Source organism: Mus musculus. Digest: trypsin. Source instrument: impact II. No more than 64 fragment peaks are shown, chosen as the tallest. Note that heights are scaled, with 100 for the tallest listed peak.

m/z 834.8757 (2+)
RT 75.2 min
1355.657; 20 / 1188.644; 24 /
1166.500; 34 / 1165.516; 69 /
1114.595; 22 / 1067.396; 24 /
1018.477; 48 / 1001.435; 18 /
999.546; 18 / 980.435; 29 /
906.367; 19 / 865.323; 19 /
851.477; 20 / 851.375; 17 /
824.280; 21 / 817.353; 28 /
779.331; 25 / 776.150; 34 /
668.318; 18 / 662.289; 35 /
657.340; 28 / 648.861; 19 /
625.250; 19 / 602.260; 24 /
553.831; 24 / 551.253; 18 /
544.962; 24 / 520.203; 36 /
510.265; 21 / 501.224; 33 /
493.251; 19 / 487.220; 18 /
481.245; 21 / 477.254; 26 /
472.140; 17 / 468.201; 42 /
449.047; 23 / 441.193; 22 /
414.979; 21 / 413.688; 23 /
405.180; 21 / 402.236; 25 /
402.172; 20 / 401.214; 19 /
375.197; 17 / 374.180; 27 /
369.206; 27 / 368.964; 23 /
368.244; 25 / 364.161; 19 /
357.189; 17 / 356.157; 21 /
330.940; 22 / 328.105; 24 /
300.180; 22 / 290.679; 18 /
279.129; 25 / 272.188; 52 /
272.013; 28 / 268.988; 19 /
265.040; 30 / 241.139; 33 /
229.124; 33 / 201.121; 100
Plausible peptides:
#1 DISSTFQIDEDGWR (prob. 50%)
Precursor neutral mass: 1667.737 Da
Annotated peaks: 201.121: a2; 501.224: y8-NH3++; 662.289: y5; 1001.435: y8-NH3; 1018.477: y8; 1165.516: y9